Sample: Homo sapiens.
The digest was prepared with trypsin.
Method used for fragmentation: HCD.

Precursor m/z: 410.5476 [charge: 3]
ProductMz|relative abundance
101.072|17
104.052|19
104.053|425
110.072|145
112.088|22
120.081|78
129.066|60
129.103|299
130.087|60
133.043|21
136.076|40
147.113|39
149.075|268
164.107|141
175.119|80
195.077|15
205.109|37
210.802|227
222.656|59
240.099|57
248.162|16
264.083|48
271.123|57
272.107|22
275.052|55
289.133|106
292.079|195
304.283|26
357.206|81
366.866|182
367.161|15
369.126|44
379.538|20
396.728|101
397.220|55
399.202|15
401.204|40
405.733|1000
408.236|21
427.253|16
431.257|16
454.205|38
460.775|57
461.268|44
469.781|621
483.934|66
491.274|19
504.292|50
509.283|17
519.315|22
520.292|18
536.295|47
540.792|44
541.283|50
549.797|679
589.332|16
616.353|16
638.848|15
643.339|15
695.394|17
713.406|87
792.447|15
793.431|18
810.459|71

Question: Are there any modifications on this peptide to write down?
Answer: Yes. Modification entry: carbamidomethylation on C2.

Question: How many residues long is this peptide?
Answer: Its length is 10 residues.

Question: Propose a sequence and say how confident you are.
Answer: MC(+57.02)KPPGDRLR [very strong, 99%]

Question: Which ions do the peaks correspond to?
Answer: 175.119: y1 +R; 222.656: y3 2+ +RL; 616.353: y5 +GD; 713.406: y6 +P; 357.206: y6 2+; 810.459: y7 +P; 405.733: y7 2+; 469.781: y8 2+ +K; 549.797: y9 2+ +C(+57.02); 366.866: y9 3+; 292.079: b2 +MC(+57.02); 695.394: y6-H2O; 792.447: y7-H2O; 793.431: y7-NH3; 396.728: y7-H2O 2+; 397.220: y7-NH3 2+; 460.775: y8-H2O 2+; 461.268: y8-NH3 2+; 540.792: y9-H2O 2+; 541.283: y9-NH3 2+; 264.083: a2; 289.133: internal C(+57.02)K; 367.161: internal PPGD; 104.053: imm. M; 112.088: imm. R-NH3; 133.043: imm. C(cam)